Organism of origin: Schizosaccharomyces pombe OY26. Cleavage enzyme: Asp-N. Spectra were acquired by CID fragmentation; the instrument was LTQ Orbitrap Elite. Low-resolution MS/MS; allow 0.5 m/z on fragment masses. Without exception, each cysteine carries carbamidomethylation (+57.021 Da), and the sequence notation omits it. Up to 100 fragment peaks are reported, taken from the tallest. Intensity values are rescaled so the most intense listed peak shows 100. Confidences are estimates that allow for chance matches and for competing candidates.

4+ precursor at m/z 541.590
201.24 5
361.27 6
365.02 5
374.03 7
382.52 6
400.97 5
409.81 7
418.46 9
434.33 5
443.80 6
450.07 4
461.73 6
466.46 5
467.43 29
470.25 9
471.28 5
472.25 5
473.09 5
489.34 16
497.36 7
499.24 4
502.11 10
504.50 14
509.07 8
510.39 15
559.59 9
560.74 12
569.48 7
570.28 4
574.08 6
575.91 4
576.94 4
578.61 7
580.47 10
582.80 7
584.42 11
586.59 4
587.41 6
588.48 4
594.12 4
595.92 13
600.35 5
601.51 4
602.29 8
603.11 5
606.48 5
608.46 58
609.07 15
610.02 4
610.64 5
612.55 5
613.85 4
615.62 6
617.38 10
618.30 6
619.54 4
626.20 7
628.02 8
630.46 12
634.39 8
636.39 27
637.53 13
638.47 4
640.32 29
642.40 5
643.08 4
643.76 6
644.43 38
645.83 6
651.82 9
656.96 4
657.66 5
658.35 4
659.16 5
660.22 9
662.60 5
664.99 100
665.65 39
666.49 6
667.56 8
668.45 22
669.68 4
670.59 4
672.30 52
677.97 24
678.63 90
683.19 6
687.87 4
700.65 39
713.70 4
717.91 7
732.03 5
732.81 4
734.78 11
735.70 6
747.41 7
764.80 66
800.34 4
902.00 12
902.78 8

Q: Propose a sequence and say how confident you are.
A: ILNLRLKVPPAIAQFQKTL
Chance of being right: 0.99

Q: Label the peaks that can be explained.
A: [(361.27, "y3"), (489.34, "y4"), (636.39, "y5"), (418.46, "y7 2+"), (608.46, "b11 2+"), (664.99, "b12 2+"), (700.65, "b13 2+"), (764.80, "b14 2+"), (902.00, "b16 2+"), (644.43, "b17 3+"), (510.39, "y9 2+ or b14 3+"), (637.53, "y5 iso1")]

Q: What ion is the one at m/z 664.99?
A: That's b12 2+ at m/z 664.99, in other words the first 12 residues (ILNLRLKVPPAI), charge 2+.